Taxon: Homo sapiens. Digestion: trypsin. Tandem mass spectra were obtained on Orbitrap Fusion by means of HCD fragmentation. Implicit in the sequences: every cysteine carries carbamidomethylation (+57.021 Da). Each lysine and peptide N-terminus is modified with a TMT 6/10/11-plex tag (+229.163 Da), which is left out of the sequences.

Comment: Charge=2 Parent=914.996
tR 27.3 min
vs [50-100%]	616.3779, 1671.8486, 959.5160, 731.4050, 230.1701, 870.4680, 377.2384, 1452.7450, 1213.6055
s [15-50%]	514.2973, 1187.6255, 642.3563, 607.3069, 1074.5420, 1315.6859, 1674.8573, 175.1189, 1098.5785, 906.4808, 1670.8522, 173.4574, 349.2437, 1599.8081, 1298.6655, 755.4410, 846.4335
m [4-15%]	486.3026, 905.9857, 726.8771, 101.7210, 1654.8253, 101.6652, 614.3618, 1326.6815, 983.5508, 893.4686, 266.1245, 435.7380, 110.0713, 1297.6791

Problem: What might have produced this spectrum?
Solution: FHQLDIDDLQSIR
P(correct): 0.99
Next best: nothing close

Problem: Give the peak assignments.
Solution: [(110.0713, "H immonium"), (175.1189, "y_1"), (230.1701, "whole tag"), (266.1245, "int HQ"), (349.2437, "a_1"), (377.2384, "b_1"), (486.3026, "a_2"), (514.2973, "b_2"), (607.3069, "b_8++"), (614.3618, "a_3"), (616.3779, "y_5"), (642.3563, "b_3"), (726.8771, "y_12++"), (731.4050, "y_6"), (755.4410, "b_4"), (846.4335, "y_7"), (870.4680, "b_5"), (905.9857, "parent-H2O++"), (906.4808, "parent-NH3++"), (959.5160, "y_8"), (983.5508, "b_6"), (1074.5420, "y_9"), (1098.5785, "b_7"), (1187.6255, "y_10"), (1213.6055, "b_8"), (1297.6791, "y_11-H2O"), (1298.6655, "y_11-NH3"), (1315.6859, "y_11"), (1326.6815, "b_9"), (1452.7450, "y_12")]

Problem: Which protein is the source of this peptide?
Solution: Carbonyl reductase [NADPH] 1 (CBR1, P16152), residues 59 to 71 (not unique: other genes encoding it, 1).